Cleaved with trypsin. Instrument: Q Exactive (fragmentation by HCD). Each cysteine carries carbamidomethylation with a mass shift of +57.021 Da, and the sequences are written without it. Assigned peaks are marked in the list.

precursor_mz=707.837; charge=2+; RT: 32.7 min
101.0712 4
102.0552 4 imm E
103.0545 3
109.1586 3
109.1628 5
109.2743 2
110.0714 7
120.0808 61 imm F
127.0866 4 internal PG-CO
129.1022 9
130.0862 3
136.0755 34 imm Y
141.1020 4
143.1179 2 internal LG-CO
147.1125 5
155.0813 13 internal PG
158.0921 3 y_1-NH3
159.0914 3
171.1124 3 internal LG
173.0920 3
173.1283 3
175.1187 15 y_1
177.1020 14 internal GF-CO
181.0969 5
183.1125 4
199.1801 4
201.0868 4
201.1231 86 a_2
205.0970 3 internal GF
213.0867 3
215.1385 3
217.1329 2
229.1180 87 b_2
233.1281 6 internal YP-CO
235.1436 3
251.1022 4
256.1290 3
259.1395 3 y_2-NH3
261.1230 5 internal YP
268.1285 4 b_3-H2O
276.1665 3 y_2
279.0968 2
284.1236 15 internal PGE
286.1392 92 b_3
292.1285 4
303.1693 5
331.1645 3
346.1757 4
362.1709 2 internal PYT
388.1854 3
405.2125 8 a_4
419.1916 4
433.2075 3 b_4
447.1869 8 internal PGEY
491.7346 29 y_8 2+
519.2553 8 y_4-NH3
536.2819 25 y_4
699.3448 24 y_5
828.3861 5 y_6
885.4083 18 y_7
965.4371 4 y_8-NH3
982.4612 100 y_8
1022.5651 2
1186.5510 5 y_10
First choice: DLGFPGEYPYTR
Match confidence: high
Order taken from the database: D1-L2, P9-Y10